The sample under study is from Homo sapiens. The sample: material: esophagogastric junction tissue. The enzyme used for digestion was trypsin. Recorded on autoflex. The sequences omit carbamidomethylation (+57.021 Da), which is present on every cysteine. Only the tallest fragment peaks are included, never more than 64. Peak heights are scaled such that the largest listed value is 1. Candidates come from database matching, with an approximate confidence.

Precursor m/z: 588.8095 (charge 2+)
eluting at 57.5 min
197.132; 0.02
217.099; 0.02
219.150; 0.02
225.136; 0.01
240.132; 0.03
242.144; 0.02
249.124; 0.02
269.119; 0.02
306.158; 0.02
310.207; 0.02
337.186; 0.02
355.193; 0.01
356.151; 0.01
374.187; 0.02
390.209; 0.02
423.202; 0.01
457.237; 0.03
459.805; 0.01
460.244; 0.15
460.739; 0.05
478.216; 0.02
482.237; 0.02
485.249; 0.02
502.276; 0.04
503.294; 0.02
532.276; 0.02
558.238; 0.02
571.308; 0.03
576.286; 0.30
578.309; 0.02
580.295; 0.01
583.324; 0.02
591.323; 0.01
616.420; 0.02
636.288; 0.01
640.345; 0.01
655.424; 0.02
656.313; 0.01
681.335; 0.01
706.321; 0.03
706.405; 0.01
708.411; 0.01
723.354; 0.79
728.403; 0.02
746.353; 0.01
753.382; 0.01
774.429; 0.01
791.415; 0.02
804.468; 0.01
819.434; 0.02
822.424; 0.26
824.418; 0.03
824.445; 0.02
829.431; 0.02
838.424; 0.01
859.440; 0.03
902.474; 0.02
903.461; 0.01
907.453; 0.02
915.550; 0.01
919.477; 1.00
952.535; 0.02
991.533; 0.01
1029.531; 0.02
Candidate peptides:
* GSIPVFWSQR	0.99
Modified residues: none | Calculated mass: 1175.6087 Da | Error: -3.6 ppm | Backbone bonds with an ion: 5 of 9 | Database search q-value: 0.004 | Protein: Phosphatidylinositol-3-phosphatase SAC1 (SACM1L, Q9NTJ5) | Taxon: Homo sapiens | Order taken from the database: G1-I3, S8-R10
Labelled peaks: 390.209 -> y3; 576.286 -> y4; 723.354 -> y5; 822.424 -> y6; 919.477 -> y7; 460.244 -> y7^2; 355.193 -> b4; 706.321 -> y5-17; 240.132 -> b3-18; 337.186 -> b4-18; 583.324 -> b6-18; 580.295 -> precursor-17^2